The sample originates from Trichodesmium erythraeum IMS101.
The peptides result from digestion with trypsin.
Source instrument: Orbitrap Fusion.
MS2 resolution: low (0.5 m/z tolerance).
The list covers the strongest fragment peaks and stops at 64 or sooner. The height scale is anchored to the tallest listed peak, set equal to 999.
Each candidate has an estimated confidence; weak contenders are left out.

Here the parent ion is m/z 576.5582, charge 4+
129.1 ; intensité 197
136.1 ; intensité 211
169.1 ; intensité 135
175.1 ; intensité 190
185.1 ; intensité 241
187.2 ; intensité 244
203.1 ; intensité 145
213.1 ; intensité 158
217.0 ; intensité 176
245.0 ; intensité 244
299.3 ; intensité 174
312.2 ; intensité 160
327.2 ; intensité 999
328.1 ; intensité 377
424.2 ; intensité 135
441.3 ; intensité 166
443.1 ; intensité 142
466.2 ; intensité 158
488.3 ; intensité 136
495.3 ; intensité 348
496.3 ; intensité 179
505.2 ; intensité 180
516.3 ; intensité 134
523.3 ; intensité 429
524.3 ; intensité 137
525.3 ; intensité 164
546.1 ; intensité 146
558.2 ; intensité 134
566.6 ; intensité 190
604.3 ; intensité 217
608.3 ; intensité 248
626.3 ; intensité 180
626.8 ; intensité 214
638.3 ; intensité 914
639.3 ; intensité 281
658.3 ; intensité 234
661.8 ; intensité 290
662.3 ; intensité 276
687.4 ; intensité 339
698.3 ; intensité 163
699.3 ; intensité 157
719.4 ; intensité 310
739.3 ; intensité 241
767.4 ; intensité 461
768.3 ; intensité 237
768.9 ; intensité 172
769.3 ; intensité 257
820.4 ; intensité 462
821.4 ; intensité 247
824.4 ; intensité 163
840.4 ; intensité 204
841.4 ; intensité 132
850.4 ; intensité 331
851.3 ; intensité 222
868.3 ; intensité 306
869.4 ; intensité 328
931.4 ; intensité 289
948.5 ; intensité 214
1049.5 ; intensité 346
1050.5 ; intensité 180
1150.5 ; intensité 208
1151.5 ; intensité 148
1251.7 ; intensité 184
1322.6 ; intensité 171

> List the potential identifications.
#1 RGIPVDETLATTTQTDVETKK (99%)

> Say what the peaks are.
b4^2+ = 213.1, a3 = 299.3, b3 = 327.2, b4 = 424.2, a5 = 495.3, y4 = 505.2, b5 = 523.3, b5 13C = 524.3, y9^2+ = 525.3, y5 = 604.3, y11^2+ = 626.8, b6 = 638.3, b6 13C = 639.3, y12^2+ = 661.8, y6 = 719.4, b7 = 767.4, b7 13C = 768.3, y14^2+ = 769.3, y7 = 820.4, y7 13C = 821.4, y15-18^2+ = 824.4, a8 = 840.4, b16^2+ or b8-18 = 850.4, b8 = 868.3, y8-17 or y17-18^2+ = 931.4, y8 = 948.5, y9 = 1049.5, y9 13C = 1050.5, y10 = 1150.5, y10 13C = 1151.5, y11 = 1251.7, y12 = 1322.6